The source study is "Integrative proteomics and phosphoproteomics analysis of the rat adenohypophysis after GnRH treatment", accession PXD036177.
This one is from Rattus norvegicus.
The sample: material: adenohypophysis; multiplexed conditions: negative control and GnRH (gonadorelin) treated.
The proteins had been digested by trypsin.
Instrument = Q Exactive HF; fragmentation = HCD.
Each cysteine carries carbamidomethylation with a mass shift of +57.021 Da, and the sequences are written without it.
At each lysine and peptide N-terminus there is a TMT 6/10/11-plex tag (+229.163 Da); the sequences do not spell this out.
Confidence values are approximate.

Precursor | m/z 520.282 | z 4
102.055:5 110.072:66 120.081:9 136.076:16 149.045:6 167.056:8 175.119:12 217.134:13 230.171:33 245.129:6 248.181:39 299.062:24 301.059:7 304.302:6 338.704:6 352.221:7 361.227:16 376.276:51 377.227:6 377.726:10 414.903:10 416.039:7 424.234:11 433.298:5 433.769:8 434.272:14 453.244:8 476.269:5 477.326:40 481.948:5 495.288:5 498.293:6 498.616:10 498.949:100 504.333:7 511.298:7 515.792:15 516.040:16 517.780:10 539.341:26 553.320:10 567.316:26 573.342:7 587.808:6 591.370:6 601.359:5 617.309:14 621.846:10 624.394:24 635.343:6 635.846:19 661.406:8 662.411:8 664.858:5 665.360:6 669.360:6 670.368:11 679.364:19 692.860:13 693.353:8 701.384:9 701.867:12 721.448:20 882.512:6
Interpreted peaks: none made
Plausible peptides: unassigned
Precursor neutral mass: 2077.099 Da